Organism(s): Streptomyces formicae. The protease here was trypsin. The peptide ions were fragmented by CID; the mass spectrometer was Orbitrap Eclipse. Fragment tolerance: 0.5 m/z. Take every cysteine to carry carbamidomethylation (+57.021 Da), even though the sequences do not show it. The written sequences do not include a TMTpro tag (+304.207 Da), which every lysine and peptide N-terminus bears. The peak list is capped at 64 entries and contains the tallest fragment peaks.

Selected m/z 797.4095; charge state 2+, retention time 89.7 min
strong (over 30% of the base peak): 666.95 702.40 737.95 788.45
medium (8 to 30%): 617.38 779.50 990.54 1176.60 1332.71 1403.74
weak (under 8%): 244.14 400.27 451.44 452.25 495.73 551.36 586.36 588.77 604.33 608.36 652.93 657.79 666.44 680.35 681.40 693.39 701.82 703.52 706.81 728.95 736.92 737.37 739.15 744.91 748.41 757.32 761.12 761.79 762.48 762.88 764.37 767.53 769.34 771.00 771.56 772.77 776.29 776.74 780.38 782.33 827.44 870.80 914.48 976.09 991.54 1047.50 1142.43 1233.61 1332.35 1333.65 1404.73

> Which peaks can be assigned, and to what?
604.33 y7, 767.53 y8 +Y, 551.36 b2 +FV, 680.35 b3 +E, 827.44 b4 +F, 990.54 b5 +Y, 1176.60 b7 +GE, 1233.61 b8 +G, 1332.71 b9 +V, 1403.74 b10 +A, 244.14 y3-H2O, 788.45 p-H2O^2, 681.40 b3 isotope, 991.54 b5 isotope, 1333.65 b9 isotope, 1404.73 b10 isotope

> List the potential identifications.
FVEFYGEGVAAT
ID confidence: near certain

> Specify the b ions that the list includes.
b2, b3, b4, b5, b7, b8, b9 and b10.